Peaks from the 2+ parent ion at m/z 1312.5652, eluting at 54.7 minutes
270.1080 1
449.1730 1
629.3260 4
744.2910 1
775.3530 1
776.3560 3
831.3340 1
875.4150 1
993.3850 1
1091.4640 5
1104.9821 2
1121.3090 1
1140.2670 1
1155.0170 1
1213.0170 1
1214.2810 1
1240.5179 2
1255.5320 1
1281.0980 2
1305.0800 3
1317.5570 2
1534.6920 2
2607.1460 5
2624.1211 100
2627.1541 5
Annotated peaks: [(1091.4640, "b10"), (629.3260, "y6"), (776.3560, "y7"), (1317.5570, "b12"), (831.3340, "b8-18"), (875.4150, "y8")]
Assignment: TTDVTGNC[Carbamidomethyl]ELPEGVEM[Oxidation]VM[Oxidation]PGDNVK (uncertain)

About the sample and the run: The protease here was trypsin. Analysis was carried out on timsTOF Pro.